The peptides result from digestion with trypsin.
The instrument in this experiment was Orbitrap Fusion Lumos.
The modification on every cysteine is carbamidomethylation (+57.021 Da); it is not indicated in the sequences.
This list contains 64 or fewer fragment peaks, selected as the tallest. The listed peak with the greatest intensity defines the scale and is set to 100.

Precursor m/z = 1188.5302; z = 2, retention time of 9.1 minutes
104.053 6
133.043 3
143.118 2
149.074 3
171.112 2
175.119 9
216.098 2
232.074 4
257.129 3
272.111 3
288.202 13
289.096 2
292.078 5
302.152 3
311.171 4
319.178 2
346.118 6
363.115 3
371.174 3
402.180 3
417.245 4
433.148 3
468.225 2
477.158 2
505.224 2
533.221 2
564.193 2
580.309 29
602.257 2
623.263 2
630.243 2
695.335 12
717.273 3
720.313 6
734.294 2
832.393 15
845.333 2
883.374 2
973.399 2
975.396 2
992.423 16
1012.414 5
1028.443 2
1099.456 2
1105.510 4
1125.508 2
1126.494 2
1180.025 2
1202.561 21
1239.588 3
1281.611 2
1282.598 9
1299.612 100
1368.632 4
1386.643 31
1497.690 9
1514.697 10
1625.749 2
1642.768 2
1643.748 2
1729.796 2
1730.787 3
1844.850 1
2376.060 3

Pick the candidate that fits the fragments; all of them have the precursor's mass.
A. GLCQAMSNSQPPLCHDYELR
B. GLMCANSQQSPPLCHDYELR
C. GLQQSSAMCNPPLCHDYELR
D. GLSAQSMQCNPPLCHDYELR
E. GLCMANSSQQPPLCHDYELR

Candidate B. The b and y ion matches total 12 for A, 18 for B, 11 for C, 11 for D and 15 for E.

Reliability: 99%
Assignments:
| m/z | ion |
|---|---|
| 175.119 | y1 |
| 288.202 | y2 |
| 417.245 | y3 |
| 580.309 | y4 |
| 695.335 | y5 |
| 832.393 | y6 |
| 992.423 | y7 |
| 1105.510 | y8 |
| 1202.561 | y9 |
| 1299.612 | y10 |
| 1386.643 | y11 |
| 1514.697 | y12 |
| 1642.768 | y13 |
| 1729.796 | y14 |
| 171.112 | b2 |
| 302.152 | b3 |
| 533.221 | b5 |
| 734.294 | b7 |
| 975.396 | y7-NH3 |
| 1281.611 | y10-H2O |
| 1282.598 | y10-NH3 |
| 1368.632 | y11-H2O |
| 1497.690 | y12-NH3 |
| 1625.749 | y13-NH3 |
| 630.243 | b6-NH3 |
| 717.273 | b7-NH3 |
| 845.333 | b8-NH3 |
| 143.118 | a2 |
| 505.224 | a5 |
| 1180.025 | prec-NH3²⁺ |
| 2376.060 | prec |
| 216.098 | internal-SQ |
| 232.074 | internal-CA |
| 292.078 | internal-MC |
| 346.118 | internal-CAN |
| 363.115 | internal-MCA |
| 371.174 | internal-PLC |
| 433.148 | internal-CANS |
| 468.225 | internal-PPLC |
| 477.158 | internal-MCAN |
| 623.263 | internal-PLCHD |
| 720.313 | internal-PPLCHD |
| 104.053 | immonium M |
| 133.043 | immonium C(cam) |
| 1730.787 | y14 13C |